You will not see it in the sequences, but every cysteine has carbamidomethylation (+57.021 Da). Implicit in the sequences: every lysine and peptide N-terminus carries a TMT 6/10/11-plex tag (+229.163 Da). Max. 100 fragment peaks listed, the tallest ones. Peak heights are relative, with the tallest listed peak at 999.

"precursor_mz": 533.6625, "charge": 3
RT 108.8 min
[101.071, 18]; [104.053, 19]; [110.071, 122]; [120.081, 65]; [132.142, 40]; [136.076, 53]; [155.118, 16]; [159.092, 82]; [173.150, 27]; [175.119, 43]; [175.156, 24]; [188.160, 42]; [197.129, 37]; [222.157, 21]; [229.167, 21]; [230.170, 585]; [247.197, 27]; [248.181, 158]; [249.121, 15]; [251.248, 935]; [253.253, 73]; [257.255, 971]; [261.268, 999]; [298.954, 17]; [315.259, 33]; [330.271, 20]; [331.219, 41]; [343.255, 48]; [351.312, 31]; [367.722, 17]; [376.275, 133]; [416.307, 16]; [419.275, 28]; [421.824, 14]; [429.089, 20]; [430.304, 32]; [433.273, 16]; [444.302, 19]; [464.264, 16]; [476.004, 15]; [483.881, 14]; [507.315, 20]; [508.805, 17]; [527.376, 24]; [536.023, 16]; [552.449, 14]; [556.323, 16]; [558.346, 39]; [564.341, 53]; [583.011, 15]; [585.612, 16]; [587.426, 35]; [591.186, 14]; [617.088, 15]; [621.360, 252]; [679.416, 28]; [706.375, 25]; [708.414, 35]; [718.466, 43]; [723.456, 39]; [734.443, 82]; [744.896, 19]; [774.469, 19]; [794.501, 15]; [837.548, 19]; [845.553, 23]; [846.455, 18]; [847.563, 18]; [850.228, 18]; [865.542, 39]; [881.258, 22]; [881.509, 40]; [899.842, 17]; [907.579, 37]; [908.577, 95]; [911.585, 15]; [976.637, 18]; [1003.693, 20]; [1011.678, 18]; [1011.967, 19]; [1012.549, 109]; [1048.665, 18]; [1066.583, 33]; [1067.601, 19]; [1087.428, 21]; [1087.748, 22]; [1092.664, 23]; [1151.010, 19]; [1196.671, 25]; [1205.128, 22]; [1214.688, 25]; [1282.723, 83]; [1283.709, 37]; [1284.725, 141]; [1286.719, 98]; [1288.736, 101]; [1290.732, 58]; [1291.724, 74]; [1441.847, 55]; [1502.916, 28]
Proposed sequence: KMFIGGMK (strong)
Mods: only the fixed ones
Precursor error: +0.0 ppm
Protein match: Heterogeneous nuclear ribonucleoprotein A1/A3 (MGAL_10B015944, A0A8B6D225)
Ions assigned: {"376.28": "y1", "507.32": "y2", "564.34": "y3", "621.36": "y4", "734.44": "y5", "367.72": "y5 2+", "881.51": "y6", "1012.55": "y7", "587.43": "b1", "718.47": "b2", "865.54": "b3", "433.27": "b3 2+", "1092.66": "b6", "837.55": "a3", "104.05": "imm. M", "120.08": "imm. F", "230.17": "whole tag"}

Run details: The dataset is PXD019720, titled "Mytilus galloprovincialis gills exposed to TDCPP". The material is from Mytilus galloprovincialis. Protease for the digest: trypsin. Recorded on LTQ Orbitrap Elite.